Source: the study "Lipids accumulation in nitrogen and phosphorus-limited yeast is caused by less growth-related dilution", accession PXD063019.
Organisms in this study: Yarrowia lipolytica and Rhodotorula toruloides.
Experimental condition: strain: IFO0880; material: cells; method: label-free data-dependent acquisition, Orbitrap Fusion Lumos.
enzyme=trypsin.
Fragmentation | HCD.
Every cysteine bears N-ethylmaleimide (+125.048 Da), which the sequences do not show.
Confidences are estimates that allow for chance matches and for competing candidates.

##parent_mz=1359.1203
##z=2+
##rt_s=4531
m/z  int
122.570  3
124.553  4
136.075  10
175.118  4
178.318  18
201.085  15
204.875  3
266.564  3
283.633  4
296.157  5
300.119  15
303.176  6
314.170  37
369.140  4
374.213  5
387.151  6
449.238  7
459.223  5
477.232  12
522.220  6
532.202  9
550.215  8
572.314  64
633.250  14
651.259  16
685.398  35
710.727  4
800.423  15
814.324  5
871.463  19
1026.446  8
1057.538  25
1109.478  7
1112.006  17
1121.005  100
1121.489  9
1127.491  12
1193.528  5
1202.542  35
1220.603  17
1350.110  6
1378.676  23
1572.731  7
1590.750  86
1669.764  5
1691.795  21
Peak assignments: 175.118 is y1, 303.176 is y2, 374.213 is y3, 572.314 is y5, 685.398 is y6, 800.423 is y7, 871.463 is y8, 1057.538 is y9, 1220.603 is y10, 1378.676 is y12, 1590.750 is y14, 1691.795 is y15, 1121.005 is y20(2+), 1202.542 is y21(2+), 201.085 is b2, 314.170 is b3, 477.232 is b4, 1026.446 is b9, 1127.491 is b10, 1572.731 is y14-H2O, 1112.006 is y20-H2O(2+), 1193.528 is y21-H2O(2+), 296.157 is b3-H2O, 459.223 is b4-H2O, 1109.478 is b10-H2O, 449.238 is a4, 1350.110 is parent-H2O(2+), 300.119 is internal-PSD, 387.151 is internal-PSDS, 550.215 is internal-PSDSY, 651.259 is internal-PSDSYT, 136.075 is Imm-Y
Best match: EALYPSDSYTPDGTYWADLPTAQR
Posterior probability: 99%
Next best: nothing close
Modified residues: none
Elemental formula: C122H173N29O42
Theoretical neutral mass: 2716.2293 Da
Matched intensity: 88%
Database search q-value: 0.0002
Species: Rhodotorula toruloides
Neutral mass: 2716.226 Da
Order taken from the database: E1-A2, P5-Y9, P11-D12, G13-T14, P20-T21